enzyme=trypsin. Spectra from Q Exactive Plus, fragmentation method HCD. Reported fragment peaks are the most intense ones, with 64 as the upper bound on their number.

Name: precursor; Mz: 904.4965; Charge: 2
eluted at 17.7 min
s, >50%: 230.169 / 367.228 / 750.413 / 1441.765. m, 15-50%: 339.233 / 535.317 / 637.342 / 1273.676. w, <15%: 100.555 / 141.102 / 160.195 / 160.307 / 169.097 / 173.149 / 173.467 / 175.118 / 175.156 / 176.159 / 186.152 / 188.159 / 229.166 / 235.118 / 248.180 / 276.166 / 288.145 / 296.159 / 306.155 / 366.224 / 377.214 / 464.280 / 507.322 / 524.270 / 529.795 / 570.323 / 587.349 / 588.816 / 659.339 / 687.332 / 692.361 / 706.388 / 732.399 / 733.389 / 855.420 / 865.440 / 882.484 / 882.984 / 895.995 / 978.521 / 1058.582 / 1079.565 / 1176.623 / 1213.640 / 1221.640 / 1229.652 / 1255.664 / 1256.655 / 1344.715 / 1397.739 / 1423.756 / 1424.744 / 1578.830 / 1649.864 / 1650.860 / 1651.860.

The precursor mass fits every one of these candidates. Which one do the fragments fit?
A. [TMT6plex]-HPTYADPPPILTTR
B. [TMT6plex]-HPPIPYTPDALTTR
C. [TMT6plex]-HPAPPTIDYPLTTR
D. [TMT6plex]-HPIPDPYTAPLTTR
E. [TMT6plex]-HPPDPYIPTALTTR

(C)

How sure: very strong
Fragment ions:
- 367.228: b1
- 1441.765: y13
- 750.413: y6
- 230.169: tag ion
- 339.233: a1
- 1273.676: y11
- 535.317: b3
- 637.342: y11^2
- 1058.582: b8
- 507.322: a3
- 524.270: internal-PPTID
- 1176.623: y10
- 587.349: y5
- 464.280: b2
- 175.118: y1
- 1344.715: y12
- 865.440: y7
- 1256.655: y11-NH3
- 733.389: y6-NH3
- 1424.744: y13-NH3
- 687.332: internal-PPTIDY
- 1221.640: b9
- 529.795: b8^2
- 1423.756: y13-H2O
- 570.323: y5-NH3
- 169.097: internal-PA
- 732.399: y6-H2O
- 978.521: y8
- 1079.565: y9
- 377.214: y3
- 141.102: internal-PA-CO
- 296.159: internal-PPT
- 588.816: y10^2
- 1255.664: y11-H2O
- 276.166: y2